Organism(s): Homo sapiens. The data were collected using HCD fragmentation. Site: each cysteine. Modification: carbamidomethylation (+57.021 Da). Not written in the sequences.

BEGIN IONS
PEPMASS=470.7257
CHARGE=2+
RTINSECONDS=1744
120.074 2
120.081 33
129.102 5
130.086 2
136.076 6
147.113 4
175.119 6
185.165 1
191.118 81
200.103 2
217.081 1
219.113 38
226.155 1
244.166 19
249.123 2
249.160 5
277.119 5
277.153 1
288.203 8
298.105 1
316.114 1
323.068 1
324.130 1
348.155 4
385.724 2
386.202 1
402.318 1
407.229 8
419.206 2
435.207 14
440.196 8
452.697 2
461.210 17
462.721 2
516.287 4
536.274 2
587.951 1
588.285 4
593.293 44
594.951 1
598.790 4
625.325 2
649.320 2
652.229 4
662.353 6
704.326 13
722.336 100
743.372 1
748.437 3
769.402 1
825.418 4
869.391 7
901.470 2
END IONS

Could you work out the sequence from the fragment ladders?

Precursor m/z 470.7257, charge 2+, neutral mass 939.437 Da.

Take water plus a proton (19.018) as the start and read the y series from the C-terminus:
y1 147.113: +128.095 = K
y2 244.166: +97.053 = P
y3 407.229: +163.063 = Y
y4 536.274: +129.045 = E
y5 593.293: +57.019 = G
y6 722.336: +129.043 = E
MH+ exceeds the last y ion by 218.11, corresponding to perhaps A + F (order unknown)

b series from the N-terminal end, starting value H+ (1.007):
b2 219.113: +218.106 = perhaps A + F (order unknown)
b3 348.155: +129.042 = E

Combined: <gap 218.106>EGEYPK. These steps give only the mass of each gap.

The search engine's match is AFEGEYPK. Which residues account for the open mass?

218.106: AF, 218.106 by calculation
Peptide mass: 939.434 Da (calculated).

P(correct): 99%
Interpreted peaks: y6 722.336, a2 191.118, y5 593.293, b2 219.113, F immonium 120.081, y2 244.166, y7++ 435.207, y6-H2O 704.326, y3 407.229, Y immonium 136.076, y1-H2O 129.102, int(FE) 277.119, b3 348.155, y1 147.113, int(FE-CO) 249.123, y1-NH3 130.086, y4 536.274, int(EGE-H2O) 298.105, y2-H2O 226.155, int(EGE) 316.114